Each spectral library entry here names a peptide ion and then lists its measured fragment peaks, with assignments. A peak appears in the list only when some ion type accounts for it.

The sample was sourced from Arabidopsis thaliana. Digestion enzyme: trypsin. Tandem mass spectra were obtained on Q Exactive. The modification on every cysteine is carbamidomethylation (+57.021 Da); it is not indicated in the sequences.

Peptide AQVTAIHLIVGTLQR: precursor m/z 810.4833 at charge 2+
175.119: 34 y_1
183.076: 18 b_2-NH3
183.113: 8 internal-VT-H2O
200.103: 81 b_2
201.123: 11 internal-VT
223.156: 8 internal-IH-CO
251.150: 22 internal-IH
299.172: 17 b_3
364.236: 10 internal-IHL
382.210: 14 b_4-H2O
400.222: 6 b_4
453.247: 18 b_5-H2O
471.256: 12 b_5
518.818: 7 y_9²⁺
574.333: 30 y_5
673.401: 40 y_6
721.396: 10 b_7
786.486: 68 y_7
899.568: 72 y_8
1036.628: 100 y_9
1149.716: 30 y_10
1220.742: 17 y_11
1321.796: 29 y_12
1420.868: 9 y_13
How sure: 99%

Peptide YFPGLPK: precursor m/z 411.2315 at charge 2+
70.066: 38 imm P
84.081: 17 imm K-NH3
86.097: 31 imm L/I
101.108: 1 imm K
120.081: 65 imm F
129.102: 18 y_1-H2O
130.087: 7 y_1-NH3
136.076: 100 imm Y
147.113: 13 y_1
155.081: 18 internal-PG
226.155: 10 y_2-H2O
244.165: 54 y_2
256.166: 6 y_5²⁺
268.165: 11 internal-PGL
283.144: 30 a_2
357.250: 2 y_3
365.217: 1 internal-PGLP
414.271: 4 y_4
511.324: 16 y_5
How sure: 99%